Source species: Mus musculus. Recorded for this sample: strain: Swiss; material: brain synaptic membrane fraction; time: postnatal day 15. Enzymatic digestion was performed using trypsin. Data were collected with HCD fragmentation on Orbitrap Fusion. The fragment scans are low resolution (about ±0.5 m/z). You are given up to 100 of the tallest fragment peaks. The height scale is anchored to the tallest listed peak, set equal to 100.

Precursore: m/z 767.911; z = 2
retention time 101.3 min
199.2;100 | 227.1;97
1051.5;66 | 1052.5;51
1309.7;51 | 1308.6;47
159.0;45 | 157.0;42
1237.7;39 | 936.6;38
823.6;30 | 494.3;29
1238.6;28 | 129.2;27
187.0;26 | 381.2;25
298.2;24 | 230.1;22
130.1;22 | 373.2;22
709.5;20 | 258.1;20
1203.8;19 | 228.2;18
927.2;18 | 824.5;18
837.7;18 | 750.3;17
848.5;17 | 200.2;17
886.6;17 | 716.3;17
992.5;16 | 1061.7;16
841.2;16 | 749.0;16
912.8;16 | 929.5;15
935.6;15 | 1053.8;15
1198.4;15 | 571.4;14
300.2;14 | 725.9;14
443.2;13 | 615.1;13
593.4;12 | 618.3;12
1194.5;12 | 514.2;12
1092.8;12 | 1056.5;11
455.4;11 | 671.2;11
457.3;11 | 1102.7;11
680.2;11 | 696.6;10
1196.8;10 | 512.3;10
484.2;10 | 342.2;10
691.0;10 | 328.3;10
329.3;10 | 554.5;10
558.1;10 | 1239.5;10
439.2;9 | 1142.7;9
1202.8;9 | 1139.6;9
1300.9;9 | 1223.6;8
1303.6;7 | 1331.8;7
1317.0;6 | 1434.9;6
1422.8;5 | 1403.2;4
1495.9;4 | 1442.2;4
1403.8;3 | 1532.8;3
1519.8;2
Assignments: 381.2 y3 +YAK; 494.3 y4 +L; 593.4 y5 +V; 823.6 y7 +DD; 936.6 y8 +L; 1051.5 y9 +D; 1237.7 y10 +W; 1308.6 y11 +A; 227.1 b2 +LL; 298.2 b3 +A; 484.2 b4 +W; 129.2 y1-H2O; 1403.8 y12-H2O; 199.2 a2; 571.4 a5; 159.0 immonium W; 824.5 y7 13C; 1052.5 y9 13C; 1238.6 y10 13C
ID: LLAWDLDDVLYAK 99%
Calculated monoisotopic mass: 1533.8079 Da
Cleavages seen: 8 of 12
Organism: Mus musculus
Stretches of unproven order: Y11-K13